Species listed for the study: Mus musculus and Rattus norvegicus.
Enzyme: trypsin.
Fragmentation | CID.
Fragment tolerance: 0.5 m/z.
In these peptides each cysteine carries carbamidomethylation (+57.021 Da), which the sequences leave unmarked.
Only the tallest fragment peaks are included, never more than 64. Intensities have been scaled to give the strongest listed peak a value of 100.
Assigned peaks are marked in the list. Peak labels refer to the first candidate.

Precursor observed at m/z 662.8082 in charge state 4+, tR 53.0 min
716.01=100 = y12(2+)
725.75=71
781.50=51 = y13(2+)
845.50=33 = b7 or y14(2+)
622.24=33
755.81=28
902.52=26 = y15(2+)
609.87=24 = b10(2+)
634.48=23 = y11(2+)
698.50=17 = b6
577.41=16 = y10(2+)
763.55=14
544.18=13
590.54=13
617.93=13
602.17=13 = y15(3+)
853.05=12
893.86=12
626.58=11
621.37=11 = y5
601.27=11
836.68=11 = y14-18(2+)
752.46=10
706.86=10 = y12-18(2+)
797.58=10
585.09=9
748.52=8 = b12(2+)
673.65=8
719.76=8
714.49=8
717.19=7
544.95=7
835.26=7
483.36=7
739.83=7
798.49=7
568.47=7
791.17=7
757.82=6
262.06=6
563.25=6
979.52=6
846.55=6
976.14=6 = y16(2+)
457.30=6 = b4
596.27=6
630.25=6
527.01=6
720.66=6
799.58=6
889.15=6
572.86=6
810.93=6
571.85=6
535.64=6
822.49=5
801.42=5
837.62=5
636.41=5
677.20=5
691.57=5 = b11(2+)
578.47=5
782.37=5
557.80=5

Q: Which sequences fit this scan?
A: KQAEQLFNQMYNPAHNIEDDSR
Probability correct: 99%

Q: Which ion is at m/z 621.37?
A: The peak at m/z 621.37 comes from y5, that is, the last 5 residues (EDDSR), charge 1+.

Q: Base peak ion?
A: m/z 716.01 represents y12(2+), namely the last 12 residues (YNPAHNIEDDSR), charge 2+.

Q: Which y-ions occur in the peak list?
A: y5, y10, y11, y12, y13, y15 and y16.